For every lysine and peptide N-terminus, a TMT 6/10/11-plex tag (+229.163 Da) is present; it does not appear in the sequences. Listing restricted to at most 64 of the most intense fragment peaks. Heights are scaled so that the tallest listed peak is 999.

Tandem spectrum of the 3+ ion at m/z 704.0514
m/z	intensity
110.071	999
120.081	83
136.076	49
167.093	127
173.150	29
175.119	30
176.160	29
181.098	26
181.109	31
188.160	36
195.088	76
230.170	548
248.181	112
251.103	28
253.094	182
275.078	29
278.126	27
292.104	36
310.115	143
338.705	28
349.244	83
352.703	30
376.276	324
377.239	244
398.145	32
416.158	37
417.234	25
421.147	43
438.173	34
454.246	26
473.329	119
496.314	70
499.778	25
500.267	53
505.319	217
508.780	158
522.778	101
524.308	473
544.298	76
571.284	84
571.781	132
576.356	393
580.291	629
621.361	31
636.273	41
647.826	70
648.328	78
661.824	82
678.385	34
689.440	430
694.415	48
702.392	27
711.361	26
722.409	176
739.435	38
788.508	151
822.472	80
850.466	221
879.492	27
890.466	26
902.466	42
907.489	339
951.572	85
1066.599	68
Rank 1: FFPTQGHDYVLAEK
Confidence in the match: almost certain
PTMs: only the fixed ones; Formula: C94[13C]8H150N20[15N]2O26; Calculated monoisotopic mass: 2109.1301 Da; Backbone bonds with an ion: 13 of 13; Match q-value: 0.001; From protein: Activating signal cointegrator 1 complex subunit 3 (ASCC3, Q8N3C0); Observed mass: 2109.132 Da; Stretches of unproven order: none
Peak identities: imm H = 110.071, imm F = 120.081, imm Y = 136.076, GH-CO internal = 167.093, GH internal = 195.088, whole tag = 230.170, HD internal = 253.094, GHD internal = 310.115, a1 = 349.244, y1 = 376.276, b1 = 377.239, HDY internal = 416.158, QGHD internal = 438.173, a2 = 496.314, y2 = 505.319, b7^2 = 522.778, b2 = 524.308, b8-H2O^2 = 571.284, b8-NH3^2 = 571.781, y3 = 576.356, b8^2 = 580.291, b3 = 621.361, PTQGHD internal = 636.273, b9^2 = 661.824, y4 = 689.440, a4 = 694.415, b10^2 = 711.361, b4 = 722.409, y5 = 788.508, a5 = 822.472, b5 = 850.466, a6 = 879.492, b6-NH3 = 890.466, b6 = 907.489, y6 = 951.572, y7 = 1066.599

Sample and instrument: Sample from Homo sapiens. Experimental condition: strain: HUDEP2; material: cells; mixed conditions: wild type and HBB knockout. Digestion of the proteins employed trypsin. The peptide ions were fragmented by HCD; the mass spectrometer was LTQ Orbitrap.